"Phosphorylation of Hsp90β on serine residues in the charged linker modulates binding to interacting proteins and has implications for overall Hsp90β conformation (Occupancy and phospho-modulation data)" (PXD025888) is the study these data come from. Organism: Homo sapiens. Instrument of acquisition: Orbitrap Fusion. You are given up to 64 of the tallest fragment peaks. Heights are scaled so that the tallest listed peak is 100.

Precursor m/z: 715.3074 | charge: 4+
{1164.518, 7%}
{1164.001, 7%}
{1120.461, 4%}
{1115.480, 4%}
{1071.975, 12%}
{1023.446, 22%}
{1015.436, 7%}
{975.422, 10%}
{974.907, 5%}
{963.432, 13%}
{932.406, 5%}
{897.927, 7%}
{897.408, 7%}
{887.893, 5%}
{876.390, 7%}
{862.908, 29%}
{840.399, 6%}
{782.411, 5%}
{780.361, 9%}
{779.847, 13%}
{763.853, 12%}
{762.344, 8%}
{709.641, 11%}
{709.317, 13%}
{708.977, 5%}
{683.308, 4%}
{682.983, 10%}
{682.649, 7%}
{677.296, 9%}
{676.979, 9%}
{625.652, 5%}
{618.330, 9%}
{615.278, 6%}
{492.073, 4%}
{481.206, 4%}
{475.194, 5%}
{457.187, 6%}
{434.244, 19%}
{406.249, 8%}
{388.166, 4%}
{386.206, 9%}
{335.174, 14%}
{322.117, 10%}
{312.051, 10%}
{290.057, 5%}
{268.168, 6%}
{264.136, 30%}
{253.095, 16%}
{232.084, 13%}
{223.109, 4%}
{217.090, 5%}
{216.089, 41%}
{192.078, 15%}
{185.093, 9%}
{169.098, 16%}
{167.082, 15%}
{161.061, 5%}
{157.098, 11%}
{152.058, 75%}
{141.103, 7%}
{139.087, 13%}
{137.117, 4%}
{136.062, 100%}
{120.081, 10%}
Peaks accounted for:
386.206	y(3)
615.278	y(5)
762.344	y(6)
876.390	y(7)
963.432	y(8)
779.847	y(13)^2
887.893	y(15)^2
974.907	y(17)^2
1023.446	y(18)^2
682.649	y(18)^3
1071.975	y(19)^2
1115.480	y(20)^2
1164.001	y(21)^2
185.093	y(3)-NH3^2
167.082	b(2)-H3PO4
264.136	b(3)-H3PO4
335.174	b(4)-H3PO4
434.244	b(5)-H3PO4
618.330	b(7)-H3PO4
268.168	int PAV
120.081	Imm-F
682.983	y(18)^3 iso1
683.308	y(18)^3 iso2
780.361	y(13)^2 iso1
975.422	y(17)^2 iso1
1164.518	y(21)^2 iso1
Candidates:
#1 S(ph)PPAVPSPPSSTDHSSHFSNFNDNSR(+10) - secure, 98%
Mods: phosphorylation on S1 and a heavy SILAC label on R26
Molecular formula: C111[13C]6H171N32[15N]4O46P
Calculated monoisotopic mass: 2857.1968 Da
Bond coverage: 12 of 25
From protein: Probable helicase with zinc finger domain (HELZ, P42694)
Position in protein: 1614-1639
Organism: Homo sapiens
Measured neutral mass: 2857.200 Da
Residues the ladder does not order: S1-V5, T12-D13, H14-F18, N22-D23, N24-R26